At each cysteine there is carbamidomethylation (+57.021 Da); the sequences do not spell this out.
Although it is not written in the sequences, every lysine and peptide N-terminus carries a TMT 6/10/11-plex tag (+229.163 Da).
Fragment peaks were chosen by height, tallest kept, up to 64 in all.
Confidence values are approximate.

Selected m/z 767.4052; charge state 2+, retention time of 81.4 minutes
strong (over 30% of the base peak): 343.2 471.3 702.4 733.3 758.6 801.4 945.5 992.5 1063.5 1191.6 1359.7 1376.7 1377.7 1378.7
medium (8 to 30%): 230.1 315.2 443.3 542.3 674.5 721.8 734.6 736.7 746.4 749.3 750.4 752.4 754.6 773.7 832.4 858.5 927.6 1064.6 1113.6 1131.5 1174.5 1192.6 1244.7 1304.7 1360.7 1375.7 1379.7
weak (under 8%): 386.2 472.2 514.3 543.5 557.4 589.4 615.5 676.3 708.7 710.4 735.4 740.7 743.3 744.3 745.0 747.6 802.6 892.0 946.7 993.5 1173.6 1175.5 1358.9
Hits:
- LQACVGSWLDR: 99%
Modifications: only the fixed ones
Elemental formula: C64[13C]4H109N18[15N]O19S
Intensity explained: 66%
Cleavages seen: 10 of 10
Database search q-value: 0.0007
Protein: Pulmonary surfactant-associated protein B (SFTPB, P07988)
Protein positions: 322-332
Measured neutral mass: 1532.796 Da
Order taken from the database: none
Assigned peaks: 589.4 y4, 676.3 y5, 733.3 y6, 832.4 y7, 992.5 y8, 1063.5 y9, 1191.6 y10, 343.2 b1, 471.3 b2, 542.3 b3, 702.4 b4, 801.4 b5, 858.5 b6, 945.5 b7, 1131.5 b8, 1244.7 b9, 1359.7 b10, 386.2 y3-17, 1173.6 y10-18, 1174.5 y10-17, 1113.6 b8-18, 315.2 a1, 443.3 a2, 514.3 a3, 674.5 a4, 758.6 precursor-18^2, 472.2 b2 iso1, 543.5 b3 iso1, 802.6 b5 iso1, 946.7 b7 iso1, 993.5 y8 iso1, 1064.6 y9 iso1, 1175.5 y10-17 iso1, 1192.6 y10 iso1, 1360.7 b10 iso1

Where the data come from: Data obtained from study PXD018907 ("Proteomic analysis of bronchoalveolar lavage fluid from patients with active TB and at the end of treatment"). Sample organism: Homo sapiens. Exploratory study of the host proteome in bronchoalveolar lavage fluid supernatant from tuberculosis patients, comparing active pretreatment TB cases with clinically cured patients at the end of standard 6-month therapy (one of whom later relapsed). All ten patient samples were multiplexed in a single TMT 10-plex set and fractionated into 10 fractions before LC-MS. Conditions of this sample: material: bronchoalveolar lavage fluid supernatant; mixed groups: active TB pretreatment and end of treatment in one TMT set; extract: albumin and IgG depleted, C18 StageTip fractionated peptides; fraction: fraction 7. Peptides were generated by digestion with trypsin. These are CID spectra acquired on Orbitrap Fusion Lumos. Fragment tolerance: 0.5 m/z.